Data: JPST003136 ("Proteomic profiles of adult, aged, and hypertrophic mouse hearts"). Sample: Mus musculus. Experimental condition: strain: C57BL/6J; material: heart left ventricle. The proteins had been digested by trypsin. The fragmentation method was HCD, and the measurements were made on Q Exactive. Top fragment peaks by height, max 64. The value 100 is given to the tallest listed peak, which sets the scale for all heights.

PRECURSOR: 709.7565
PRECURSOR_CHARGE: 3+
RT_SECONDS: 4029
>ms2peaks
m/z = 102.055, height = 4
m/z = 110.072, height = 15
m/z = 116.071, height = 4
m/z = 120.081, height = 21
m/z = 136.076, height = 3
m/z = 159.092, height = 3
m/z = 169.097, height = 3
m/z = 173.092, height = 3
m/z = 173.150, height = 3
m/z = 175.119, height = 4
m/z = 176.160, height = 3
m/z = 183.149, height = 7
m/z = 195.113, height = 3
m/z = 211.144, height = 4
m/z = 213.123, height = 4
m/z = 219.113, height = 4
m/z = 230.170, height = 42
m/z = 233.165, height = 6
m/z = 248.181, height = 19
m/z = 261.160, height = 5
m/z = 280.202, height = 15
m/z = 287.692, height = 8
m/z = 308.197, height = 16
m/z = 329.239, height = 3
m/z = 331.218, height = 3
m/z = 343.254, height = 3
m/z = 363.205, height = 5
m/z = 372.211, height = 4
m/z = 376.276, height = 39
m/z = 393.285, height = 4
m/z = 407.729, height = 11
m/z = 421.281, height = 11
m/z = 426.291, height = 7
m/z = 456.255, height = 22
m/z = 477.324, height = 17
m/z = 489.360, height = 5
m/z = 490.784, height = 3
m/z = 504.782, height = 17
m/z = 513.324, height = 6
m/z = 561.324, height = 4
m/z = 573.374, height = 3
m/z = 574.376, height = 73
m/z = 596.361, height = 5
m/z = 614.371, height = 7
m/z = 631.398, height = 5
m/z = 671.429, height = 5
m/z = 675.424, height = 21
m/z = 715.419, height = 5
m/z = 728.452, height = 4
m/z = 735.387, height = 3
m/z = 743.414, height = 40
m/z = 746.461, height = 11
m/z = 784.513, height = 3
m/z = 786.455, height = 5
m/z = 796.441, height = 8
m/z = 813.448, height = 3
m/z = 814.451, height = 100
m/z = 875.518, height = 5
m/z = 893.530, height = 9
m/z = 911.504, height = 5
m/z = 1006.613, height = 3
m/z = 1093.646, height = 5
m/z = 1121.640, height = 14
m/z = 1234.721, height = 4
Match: [TMT6plex]-PVSTEAPPIIFATPTK[TMT6plex]
Reliability: near certain, 99%
Theoretical neutral mass: 2126.2393 Da; Bonds covered: 13 of 15; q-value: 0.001; From protein: Cytochrome c oxidase subunit 7A2-like, mitochondrial (Cox7a2l, Q61387); Stretches of unproven order: P1-V2, P8-I9
Peaks accounted for: 102.055 Imm-E | 120.081 Imm-F | 169.097 internal-AP | 173.092 internal-AT | 183.149 internal-PI-CO | 195.113 internal-PP | 211.144 internal-PI | 219.113 internal-FA | 230.170 whole tag | 233.165 internal-IF-CO | 261.160 internal-IF | 287.692 y(3)^2 | 308.197 internal-PPI | 376.276 y(1) | 421.281 internal-PPII | 426.291 b(2) | 477.324 y(2) | 513.324 b(3) | 574.376 y(3) | 596.361 b(4)-H2O | 614.371 b(4) | 675.424 y(4) | 715.419 a(5) | 728.452 y(5)-H2O | 743.414 b(5) | 746.461 y(5) | 786.455 a(6) | 796.441 b(6)-H2O | 814.451 b(6) | 875.518 y(6)-H2O | 893.530 y(6) | 911.504 b(7) | 1006.613 y(7) | 1093.646 a(9) | 1121.640 b(9) | 1234.721 b(10)